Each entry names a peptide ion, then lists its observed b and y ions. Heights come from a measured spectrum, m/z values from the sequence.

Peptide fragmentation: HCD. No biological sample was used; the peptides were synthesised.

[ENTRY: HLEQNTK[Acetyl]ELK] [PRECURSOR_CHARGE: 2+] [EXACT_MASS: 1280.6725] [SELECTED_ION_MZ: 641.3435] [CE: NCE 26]
Product m/z & Relative & ion \\
147.11 & 14 & y1 \\
251.15 & 79 & b2 \\
260.20 & 18 & y2 \\
380.19 & 9 & b3 \\
389.24 & 4 & y3 \\
447.23 & 2 & b7++ \\
508.25 & 5 & b4 \\
511.75 & 6 & b8++ \\
559.34 & 3 & y4 \\
568.29 & 1 & b9++ \\
572.81 & 6 & y9++ \\
622.29 & 3 & b5 \\
660.39 & 5 & y5 \\
723.34 & 4 & b6 \\
774.44 & 9 & y6 \\
893.45 & 7 & b7 \\
902.49 & 16 & y7 \\
1022.49 & 28 & b8 \\
1031.54 & 100 & y8 \\
1135.57 & 14 & b9 \\
1144.62 & 40 & y9 \\
END

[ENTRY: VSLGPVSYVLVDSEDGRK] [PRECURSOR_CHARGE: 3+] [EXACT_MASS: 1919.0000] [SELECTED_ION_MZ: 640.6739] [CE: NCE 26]
Product m/z & Relative & ion \\
187.11 & 23 & b2 \\
346.17 & 1 & y6++ \\
357.21 & 7 & b4 \\
360.24 & 3 & y3 \\
454.27 & 1 & b5 \\
475.26 & 2 & y4 \\
509.76 & 2 & y9++ \\
559.30 & 1 & y10++ \\
640.83 & 7 & y11++ \\
684.34 & 16 & y12++ \\
691.34 & 8 & y6 \\
733.88 & 4 & y13++ \\
782.40 & 55 & y14++ \\
803.43 & 1 & b8 \\
806.36 & 11 & y7 \\
810.92 & 100 & y15++ \\
867.46 & 59 & y16++ \\
905.43 & 9 & y8 \\
910.97 & 48 & y17++ \\
1018.52 & 9 & y9 \\
1117.58 & 4 & y10 \\
1280.65 & 2 & y11 \\
1367.68 & 3 & y12 \\
END

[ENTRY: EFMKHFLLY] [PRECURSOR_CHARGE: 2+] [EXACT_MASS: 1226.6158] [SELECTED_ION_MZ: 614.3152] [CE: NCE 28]
Product m/z & Relative & ion \\
182.08 & 53 & y1 \\
277.12 & 21 & b2 \\
295.17 & 100 & y2 \\
408.16 & 3 & b3 \\
408.25 & 4 & y3 \\
410.69 & 16 & b6++ \\
410.74 & 2 & y6++ \\
467.24 & 38 & b7++ \\
476.26 & 11 & y7++ \\
523.78 & 54 & b8++ \\
536.25 & 2 & b4 \\
549.79 & 20 & y8++ \\
555.32 & 3 & y4 \\
673.31 & 5 & b5 \\
692.38 & 12 & y5 \\
933.47 & 87 & b7 \\
951.51 & 26 & y7 \\
1046.55 & 19 & b8 \\
1098.58 & 2 & y8 \\
END

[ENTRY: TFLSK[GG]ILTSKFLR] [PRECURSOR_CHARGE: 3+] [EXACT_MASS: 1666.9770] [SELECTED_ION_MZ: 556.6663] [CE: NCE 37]
Product m/z & Relative & ion \\
175.12 & 14 & y1 \\
249.12 & 43 & b2 \\
282.19 & 1 & y4++ \\
288.20 & 6 & y2 \\
325.70 & 2 & y5++ \\
362.21 & 3 & b3 \\
376.23 & 5 & y6++ \\
432.77 & 5 & y7++ \\
435.27 & 20 & y3 \\
489.31 & 6 & y8++ \\
563.37 & 13 & y4 \\
610.38 & 21 & y9++ \\
650.40 & 36 & y5 \\
653.90 & 48 & y10++ \\
710.44 & 27 & y11++ \\
751.45 & 74 & y6 \\
783.97 & 2 & y12++ \\
804.46 & 2 & b6 \\
864.53 & 100 & y7 \\
977.61 & 68 & y8 \\
1219.75 & 3 & y9 \\
1306.78 & 4 & y10 \\
END

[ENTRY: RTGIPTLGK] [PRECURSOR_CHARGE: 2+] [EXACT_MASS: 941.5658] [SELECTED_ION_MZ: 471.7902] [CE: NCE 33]
Product m/z & Relative & ion \\
147.11 & 38 & y1 \\
204.13 & 100 & y2 \\
258.16 & 1 & b2 \\
263.16 & 7 & b5++ \\
313.68 & 4 & b6++ \\
315.18 & 5 & b3 \\
317.22 & 28 & y3 \\
418.27 & 5 & y4 \\
428.26 & 73 & b4 \\
515.32 & 20 & y5 \\
525.31 & 2 & b5 \\
626.36 & 93 & b6 \\
685.42 & 2 & y7 \\
739.45 & 42 & b7 \\
786.47 & 3 & y8 \\
796.47 & 41 & b8 \\
END

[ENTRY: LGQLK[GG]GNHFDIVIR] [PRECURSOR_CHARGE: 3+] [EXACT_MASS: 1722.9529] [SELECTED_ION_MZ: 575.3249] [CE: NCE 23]
Product m/z & Relative & ion \\
171.11 & 10 & b2 \\
175.12 & 8 & y1 \\
288.20 & 2 & y2 \\
299.17 & 36 & b3 \\
387.27 & 5 & y3 \\
412.26 & 8 & b4 \\
450.26 & 11 & y7++ \\
481.76 & 17 & b8++ \\
500.36 & 10 & y4 \\
507.28 & 8 & y8++ \\
535.79 & 56 & y9++ \\
555.30 & 12 & b9++ \\
612.81 & 8 & b10++ \\
615.38 & 20 & y5 \\
654.39 & 21 & b5 \\
656.86 & 76 & y10++ \\
669.35 & 2 & b11++ \\
711.41 & 3 & b6 \\
713.40 & 92 & y11++ \\
718.89 & 3 & b12++ \\
762.45 & 14 & y6 \\
775.43 & 5 & b13++ \\
777.43 & 31 & y12++ \\
805.94 & 100 & y13++ \\
825.46 & 3 & b7 \\
END

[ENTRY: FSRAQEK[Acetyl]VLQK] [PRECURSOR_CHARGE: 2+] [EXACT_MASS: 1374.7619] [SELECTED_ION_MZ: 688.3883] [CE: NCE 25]
Product m/z & Relative & ion \\
147.11 & 36 & y1 \\
275.17 & 46 & y2 \\
388.26 & 48 & y3 \\
391.21 & 9 & b3 \\
445.23 & 28 & b7++ \\
487.32 & 11 & y4 \\
494.76 & 49 & b8++ \\
551.31 & 28 & b9++ \\
571.34 & 3 & y9++ \\
590.30 & 7 & b5 \\
615.34 & 25 & b10++ \\
657.43 & 25 & y5 \\
719.35 & 23 & b6 \\
786.47 & 7 & y6 \\
889.45 & 33 & b7 \\
914.53 & 2 & y7 \\
985.57 & 11 & y8 \\
988.52 & 94 & b8 \\
1101.61 & 100 & b9 \\
1229.66 & 57 & b10 \\
END

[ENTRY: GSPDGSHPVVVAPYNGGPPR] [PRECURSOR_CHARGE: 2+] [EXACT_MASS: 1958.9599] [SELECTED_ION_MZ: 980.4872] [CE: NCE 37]
Product m/z & Relative & ion \\
357.14 & 5 & b4 \\
369.22 & 4 & y3 \\
483.27 & 5 & y5 \\
638.25 & 14 & b7 \\
735.31 & 4 & b8 \\
857.43 & 25 & y8 \\
928.46 & 23 & y9 \\
933.44 & 4 & b10 \\
1027.53 & 25 & y10 \\
1032.51 & 5 & b11 \\
1126.60 & 16 & y11 \\
1225.67 & 7 & y12 \\
1322.72 & 100 & y13 \\
END

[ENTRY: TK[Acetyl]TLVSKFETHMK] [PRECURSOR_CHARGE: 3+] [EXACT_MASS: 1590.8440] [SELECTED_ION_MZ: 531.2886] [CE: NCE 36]
Product m/z & Relative & ion \\
147.11 & 48 & y1 \\
187.11 & 4 & b3++ \\
272.16 & 85 & b2 \\
278.15 & 35 & y2 \\
373.21 & 33 & b3 \\
415.21 & 32 & y3 \\
460.74 & 9 & y7++ \\
486.29 & 16 & b4 \\
504.25 & 39 & y8++ \\
516.26 & 41 & y4 \\
553.79 & 22 & y9++ \\
610.33 & 22 & y10++ \\
645.30 & 33 & y5 \\
660.85 & 43 & y11++ \\
745.91 & 7 & y12++ \\
792.37 & 100 & y6 \\
920.47 & 22 & y7 \\
1007.50 & 80 & y8 \\
1106.57 & 38 & y9 \\
END

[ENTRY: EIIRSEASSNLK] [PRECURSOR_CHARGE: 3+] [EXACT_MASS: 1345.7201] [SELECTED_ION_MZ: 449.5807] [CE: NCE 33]
Product m/z & Relative & ion \\
147.11 & 55 & y1 \\
243.13 & 5 & b2 \\
260.20 & 37 & y2 \\
274.66 & 5 & y5++ \\
374.24 & 20 & y3 \\
461.27 & 48 & y4 \\
487.25 & 31 & b9++ \\
496.26 & 88 & y9++ \\
512.32 & 2 & b4 \\
548.30 & 100 & y5 \\
552.80 & 96 & y10++ \\
599.35 & 3 & b5 \\
609.35 & 11 & y11++ \\
619.34 & 76 & y6 \\
728.39 & 5 & b6 \\
748.38 & 7 & y7 \\
835.42 & 10 & y8 \\
END

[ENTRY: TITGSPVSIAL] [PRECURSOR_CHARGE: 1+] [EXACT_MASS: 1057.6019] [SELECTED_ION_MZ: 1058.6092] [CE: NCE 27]
Product m/z & Relative & ion \\
203.14 & 4 & y2 \\
215.14 & 7 & b2 \\
316.19 & 3 & b3 \\
373.21 & 3 & b4 \\
403.26 & 4 & y4 \\
460.24 & 27 & b5 \\
557.29 & 8 & b6 \\
599.38 & 100 & y6 \\
656.36 & 28 & b7 \\
686.41 & 6 & y7 \\
743.39 & 23 & b8 \\
844.48 & 10 & y9 \\
856.48 & 23 & b9 \\
927.51 & 16 & b10 \\
END

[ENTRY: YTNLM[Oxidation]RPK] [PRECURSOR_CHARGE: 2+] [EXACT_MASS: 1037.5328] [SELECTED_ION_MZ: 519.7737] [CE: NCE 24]
Product m/z & Relative & ion \\
244.17 & 20 & y2 \\
265.12 & 55 & b2 \\
330.70 & 1 & y5++ \\
379.16 & 21 & b3 \\
387.72 & 74 & y6++ \\
398.19 & 2 & b6++ \\
400.27 & 18 & y3 \\
438.24 & 86 & y7++ \\
446.72 & 2 & b7++ \\
492.25 & 12 & b4 \\
547.30 & 42 & y4 \\
639.28 & 3 & b5 \\
660.39 & 29 & y5 \\
774.43 & 100 & y6 \\
795.38 & 19 & b6 \\
875.48 & 19 & y7 \\
END